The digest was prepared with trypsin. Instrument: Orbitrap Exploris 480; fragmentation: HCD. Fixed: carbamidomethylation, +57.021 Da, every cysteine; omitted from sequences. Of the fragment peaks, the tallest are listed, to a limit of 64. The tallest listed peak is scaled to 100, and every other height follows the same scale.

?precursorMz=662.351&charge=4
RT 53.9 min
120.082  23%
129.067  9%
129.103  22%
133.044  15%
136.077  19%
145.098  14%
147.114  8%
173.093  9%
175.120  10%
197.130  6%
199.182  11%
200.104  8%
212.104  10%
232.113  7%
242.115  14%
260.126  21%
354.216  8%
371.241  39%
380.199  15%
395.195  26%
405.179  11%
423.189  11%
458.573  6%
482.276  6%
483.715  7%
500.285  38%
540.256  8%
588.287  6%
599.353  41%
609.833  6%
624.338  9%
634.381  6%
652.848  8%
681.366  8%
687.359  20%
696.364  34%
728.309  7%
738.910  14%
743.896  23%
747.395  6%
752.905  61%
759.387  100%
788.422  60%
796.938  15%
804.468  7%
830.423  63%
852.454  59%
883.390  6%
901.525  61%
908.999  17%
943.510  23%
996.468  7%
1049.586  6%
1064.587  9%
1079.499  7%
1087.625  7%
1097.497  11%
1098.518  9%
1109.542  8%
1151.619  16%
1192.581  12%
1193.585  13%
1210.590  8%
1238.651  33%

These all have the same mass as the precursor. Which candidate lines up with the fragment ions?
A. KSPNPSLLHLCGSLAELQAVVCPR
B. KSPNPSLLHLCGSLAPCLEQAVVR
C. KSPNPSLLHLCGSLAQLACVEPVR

KSPNPSLLHLCGSLAQLACVEPVR (C). The number of matched b and y ions is 7 for A, 7 for B and 16 for C.

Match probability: 0.99
Annotated peaks: 175.120 (y1), 371.241 (y3), 500.285 (y4), 599.353 (y5), 759.387 (y6), 380.199 (y6++), 830.423 (y7), 943.510 (y8), 1087.625 (b10), 624.338 (b11++), 652.848 (b12++), 696.364 (b13++), 752.905 (b14++), 788.422 (b15++), 852.454 (b16++), 908.999 (b17++), 354.216 (y3-NH3), 482.276 (y4-H2O), 1238.651 (y11-NH3), 687.359 (b13-H2O++), 743.896 (b14-H2O++), 197.130 (int(PV)), 200.104 (int(AQ)), 212.104 (int(PN)), 133.044 (immonium C(cam))